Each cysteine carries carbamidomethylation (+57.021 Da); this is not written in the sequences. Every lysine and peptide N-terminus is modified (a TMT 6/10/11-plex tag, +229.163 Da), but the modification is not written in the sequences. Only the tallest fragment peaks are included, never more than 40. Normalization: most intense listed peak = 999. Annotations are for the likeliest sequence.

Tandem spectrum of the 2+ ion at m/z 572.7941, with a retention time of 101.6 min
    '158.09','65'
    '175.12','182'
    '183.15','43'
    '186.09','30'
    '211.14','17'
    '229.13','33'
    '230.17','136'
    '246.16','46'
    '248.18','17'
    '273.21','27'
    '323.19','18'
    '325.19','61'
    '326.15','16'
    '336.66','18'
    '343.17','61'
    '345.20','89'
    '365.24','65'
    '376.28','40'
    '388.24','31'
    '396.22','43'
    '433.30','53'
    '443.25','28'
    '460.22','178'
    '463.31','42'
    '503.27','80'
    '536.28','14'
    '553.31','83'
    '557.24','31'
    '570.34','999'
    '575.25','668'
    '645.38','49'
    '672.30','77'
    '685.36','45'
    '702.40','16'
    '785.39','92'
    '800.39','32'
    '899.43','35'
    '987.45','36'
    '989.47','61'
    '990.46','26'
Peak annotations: 175.12 y1, 246.16 y2, 570.34 y5, 685.36 y6, 800.39 y7, 345.20 b1, 460.22 b2, 575.25 b3, 672.30 b4, 785.39 b5, 899.43 b6, 158.09 y1-NH3, 229.13 y2-NH3, 343.17 y3-NH3, 553.31 y5-NH3, 557.24 b3-H2O, 183.15 int PL-CO, 186.09 int NA, 211.14 int PL, 325.19 int PLN, 396.22 int PLNA, 230.17 cleaved tag
Plausible peptides:
#1 DDDPLNAR: almost certain
Formula: C44[13C]4H78N13[15N]O18
Theoretical neutral mass: 1143.5723 Da
Mass error: +1.2 ppm
Matched intensity: 83%
Source protein: Collagen alpha-2(VI) chain (COL6A2, P12110)
Position in protein: 869-876
Organism: Homo sapiens

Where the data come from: The sample analysed here came from Homo sapiens. The protease here was trypsin. Instrument: Q Exactive (fragmentation by HCD).